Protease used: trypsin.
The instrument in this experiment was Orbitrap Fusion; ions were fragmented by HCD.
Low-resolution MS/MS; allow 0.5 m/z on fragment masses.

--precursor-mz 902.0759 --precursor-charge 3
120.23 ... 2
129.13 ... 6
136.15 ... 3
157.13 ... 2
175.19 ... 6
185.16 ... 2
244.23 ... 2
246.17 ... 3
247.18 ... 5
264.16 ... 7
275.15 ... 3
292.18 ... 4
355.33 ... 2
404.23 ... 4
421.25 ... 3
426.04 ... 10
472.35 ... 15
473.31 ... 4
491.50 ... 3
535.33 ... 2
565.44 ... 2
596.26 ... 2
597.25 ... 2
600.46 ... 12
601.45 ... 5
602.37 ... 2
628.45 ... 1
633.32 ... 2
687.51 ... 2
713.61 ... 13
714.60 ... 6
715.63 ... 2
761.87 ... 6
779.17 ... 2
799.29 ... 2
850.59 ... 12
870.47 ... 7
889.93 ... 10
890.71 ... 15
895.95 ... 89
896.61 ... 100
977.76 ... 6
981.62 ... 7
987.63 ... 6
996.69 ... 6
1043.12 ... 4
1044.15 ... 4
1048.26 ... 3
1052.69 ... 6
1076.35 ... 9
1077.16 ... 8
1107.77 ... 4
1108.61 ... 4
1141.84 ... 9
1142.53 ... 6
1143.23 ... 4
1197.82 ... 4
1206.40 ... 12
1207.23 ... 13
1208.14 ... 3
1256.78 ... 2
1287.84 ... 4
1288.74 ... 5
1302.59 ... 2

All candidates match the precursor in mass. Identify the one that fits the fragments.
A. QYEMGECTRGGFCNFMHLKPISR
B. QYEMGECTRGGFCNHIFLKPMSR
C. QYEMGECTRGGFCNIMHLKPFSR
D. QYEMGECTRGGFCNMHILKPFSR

The answer is A.

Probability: 0.99
Fragment ions: 120.23 [F immonium]; 136.15 [Y immonium]; 175.19 [y(1)]; 244.23 [y(2)-H2O]; 264.16 [a(2)]; 275.15 [b(2)-NH3]; 292.18 [b(2)]; 404.23 [b(3)-NH3]; 421.25 [b(3)]; 426.04 [y(7)²⁺]; 472.35 [y(4)]; 473.31 [y(4) isotope]; 491.50 [y(8)²⁺]; 600.46 [y(5)]; 601.45 [y(5) isotope]; 713.61 [y(6)]; 714.60 [y(6) isotope]; 850.59 [y(7)]; 895.95 [p-H2O³⁺]; 981.62 [y(8)]; 996.69 [b(17)²⁺]; 1142.53 [y(20)²⁺]; 1207.23 [y(21)²⁺]; 1288.74 [y(22)²⁺]